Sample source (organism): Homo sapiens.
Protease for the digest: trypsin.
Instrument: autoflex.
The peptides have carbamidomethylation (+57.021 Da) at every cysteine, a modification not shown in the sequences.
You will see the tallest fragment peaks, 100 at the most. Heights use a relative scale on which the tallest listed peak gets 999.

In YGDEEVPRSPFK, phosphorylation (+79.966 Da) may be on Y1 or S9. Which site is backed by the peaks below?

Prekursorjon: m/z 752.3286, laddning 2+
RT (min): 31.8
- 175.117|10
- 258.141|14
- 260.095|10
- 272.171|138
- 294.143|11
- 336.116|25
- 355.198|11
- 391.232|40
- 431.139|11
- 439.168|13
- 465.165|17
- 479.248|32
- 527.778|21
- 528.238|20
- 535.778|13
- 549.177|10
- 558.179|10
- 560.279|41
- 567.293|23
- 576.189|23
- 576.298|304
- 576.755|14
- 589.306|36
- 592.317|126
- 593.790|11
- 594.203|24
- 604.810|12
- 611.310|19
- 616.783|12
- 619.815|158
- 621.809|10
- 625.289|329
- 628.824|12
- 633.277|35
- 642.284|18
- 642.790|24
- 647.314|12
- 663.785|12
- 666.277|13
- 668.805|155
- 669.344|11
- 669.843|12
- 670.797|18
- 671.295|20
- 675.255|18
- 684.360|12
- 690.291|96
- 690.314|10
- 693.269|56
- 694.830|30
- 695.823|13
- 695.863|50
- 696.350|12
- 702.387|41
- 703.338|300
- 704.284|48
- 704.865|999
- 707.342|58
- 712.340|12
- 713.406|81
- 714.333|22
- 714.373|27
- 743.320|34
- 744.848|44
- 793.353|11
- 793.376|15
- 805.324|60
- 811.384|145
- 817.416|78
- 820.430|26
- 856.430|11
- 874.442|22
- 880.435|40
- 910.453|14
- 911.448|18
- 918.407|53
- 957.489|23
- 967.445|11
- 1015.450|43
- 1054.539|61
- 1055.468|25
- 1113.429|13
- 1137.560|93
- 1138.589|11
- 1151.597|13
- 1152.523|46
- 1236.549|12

The modified site is S9, giving YGDEEVPRS(ph)PFK. Agreement with b(3) at 336.116, b(6) at 693.269 and y(6) at 811.384 is found for S9 but not for Y1.

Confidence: 99%
Fragment annotation: 391.232 = y(3) | 714.333 = y(5) | 811.384 = y(6) | 910.453 = y(7) | 642.284 = y(10)(2+) | 670.797 = y(11)(2+) | 336.116 = b(3) | 465.165 = b(4) | 594.203 = b(5) | 693.269 = b(6) | 1113.429 = b(9) | 713.406 = y(6)-H3PO4 | 793.376 = y(6)-H2O | 535.778 = y(9)-H3PO4(2+) | 633.277 = y(10)-H2O(2+) | 621.809 = y(11)-H3PO4(2+) | 576.189 = b(5)-H2O | 675.255 = b(6)-H2O | 1015.450 = b(9)-H3PO4 | 703.338 = precursor-H3PO4(2+) | 743.320 = precursor-H2O(2+) | 431.139 = internal GDEE | 642.790 = y(10)(2+)+i | 671.295 = y(11)(2+)+i